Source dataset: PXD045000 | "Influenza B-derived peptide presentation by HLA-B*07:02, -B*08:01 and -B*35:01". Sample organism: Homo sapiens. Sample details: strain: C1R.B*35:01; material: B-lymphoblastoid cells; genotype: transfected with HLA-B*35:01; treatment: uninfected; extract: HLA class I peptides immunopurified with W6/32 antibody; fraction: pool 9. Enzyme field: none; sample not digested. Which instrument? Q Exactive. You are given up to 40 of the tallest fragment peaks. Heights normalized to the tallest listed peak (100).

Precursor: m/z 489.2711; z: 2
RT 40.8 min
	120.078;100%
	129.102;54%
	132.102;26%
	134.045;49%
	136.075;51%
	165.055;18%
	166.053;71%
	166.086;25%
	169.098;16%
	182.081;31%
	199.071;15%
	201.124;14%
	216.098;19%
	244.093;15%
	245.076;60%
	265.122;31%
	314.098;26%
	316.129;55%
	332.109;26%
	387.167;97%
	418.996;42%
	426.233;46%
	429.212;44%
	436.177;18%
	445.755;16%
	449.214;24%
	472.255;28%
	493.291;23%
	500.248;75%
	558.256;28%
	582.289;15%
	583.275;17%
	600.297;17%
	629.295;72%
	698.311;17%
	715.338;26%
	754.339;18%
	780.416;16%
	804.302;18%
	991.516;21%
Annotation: y1 = 166.086, y8++ = 445.755, b6-H2O = 582.289, b6-NH3 = 583.275, b6 = 600.297
Proposed peptides: {"SPEGKTLVF": 0.90}
Precursor mass error: +4.8 ppm | Share of listed intensity explained: 7% | Bonds covered: 3 of 8 | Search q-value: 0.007 | Organism: Homo sapiens